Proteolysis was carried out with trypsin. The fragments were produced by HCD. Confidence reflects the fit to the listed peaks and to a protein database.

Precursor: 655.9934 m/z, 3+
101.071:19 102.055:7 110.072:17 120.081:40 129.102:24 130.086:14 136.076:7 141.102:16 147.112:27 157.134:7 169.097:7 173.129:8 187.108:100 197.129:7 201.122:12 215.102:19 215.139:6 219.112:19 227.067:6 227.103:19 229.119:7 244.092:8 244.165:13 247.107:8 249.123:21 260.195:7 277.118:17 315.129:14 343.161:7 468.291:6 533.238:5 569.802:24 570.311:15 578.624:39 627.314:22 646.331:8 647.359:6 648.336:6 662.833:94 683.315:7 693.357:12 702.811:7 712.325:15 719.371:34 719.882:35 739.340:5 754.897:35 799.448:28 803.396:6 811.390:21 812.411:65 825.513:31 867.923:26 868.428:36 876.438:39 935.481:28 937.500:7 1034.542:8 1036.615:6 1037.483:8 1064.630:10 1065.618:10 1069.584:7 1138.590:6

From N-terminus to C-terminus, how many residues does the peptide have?
The peptide has 18 residues.

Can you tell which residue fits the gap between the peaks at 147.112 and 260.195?
The gap is 113.083, which matches leucine or isoleucine (L/I), residue mass 113.084.

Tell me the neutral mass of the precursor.
1964.958 Da [(m/z − 1.00728) × 3].

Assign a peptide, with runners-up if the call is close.
1. N(+0.98)VQDAIADAEQRGEHALK, probability 99%

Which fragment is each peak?
147.11 -> y1, 260.20 -> y2, 468.29 -> y4, 1138.59 -> y10, 569.80 -> y10++, 627.31 -> y11++, 662.83 -> y12++, 719.37 -> y13++, 754.90 -> y14++, 812.41 -> y15++, 876.44 -> y16++, 215.10 -> b2, 343.16 -> b3, 129.10 -> y1-H2O, 130.09 -> y1-NH3, 803.40 -> y15-H2O++, 867.92 -> y16-NH3++, 187.11 -> a2, 244.09 -> internal-QD, 315.13 -> internal-QDA, 101.07 -> Q immonium, 102.06 -> E immonium, 110.07 -> H immonium, 868.43 -> y16-NH3++ iso1

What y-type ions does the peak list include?
y1, y2, y4, y10, y11, y12, y13, y14, y15 and y16.

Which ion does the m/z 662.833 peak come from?
The signal at m/z 662.833 is annotated y12++: the last 12 residues (ADAEQRGEHALK), charge 2+.